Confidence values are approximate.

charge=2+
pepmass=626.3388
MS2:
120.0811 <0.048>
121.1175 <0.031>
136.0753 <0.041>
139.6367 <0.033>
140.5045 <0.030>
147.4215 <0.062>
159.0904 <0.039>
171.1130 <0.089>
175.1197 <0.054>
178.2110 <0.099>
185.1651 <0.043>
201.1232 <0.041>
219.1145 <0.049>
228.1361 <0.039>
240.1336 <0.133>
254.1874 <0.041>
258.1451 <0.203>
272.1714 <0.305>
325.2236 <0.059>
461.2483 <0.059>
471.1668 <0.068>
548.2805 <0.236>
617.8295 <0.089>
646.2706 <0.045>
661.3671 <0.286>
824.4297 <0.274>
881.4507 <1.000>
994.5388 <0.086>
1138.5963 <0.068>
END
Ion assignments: 175.1197 = y1 +R, 461.2483 = y4 +TGQ, 548.2805 = y5 +S, 661.3671 = y6 +L, 824.4297 = y7 +Y, 881.4507 = y8 +G, 994.5388 = y9 +L, 1138.5963 = y11 +GS, 171.1130 = b2 +LG, 258.1451 = b3 +S, 240.1336 = b3-H2O, 617.8295 = p-NH3^2, 201.1232 = int(SL), 136.0753 = Y immonium
Likeliest peptide: LGSLGYLSTGQR, 99%
Elemental formula: C54H90N16O18 | Calculated monoisotopic mass: 1250.6619 Da | Mass error: +0.9 ppm | Share of listed intensity explained: 73% | Cleavages seen: 9 of 11 | Precursor neutral mass: 1250.663 Da

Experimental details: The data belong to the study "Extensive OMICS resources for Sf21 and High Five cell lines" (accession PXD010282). The study's record names Spodoptera frugiperda and Trichoplusia ni. Conditions of this sample: strain: High Five; material: cells; extract: tryptic peptides, high pH reversed-phase prefractionated; method: MaxQuant Andromeda peak list, HCD FTMS. Protease used: trypsin. Multiply charged fragments may be listed at their singly charged m/z, since the data were charge-deconvoluted.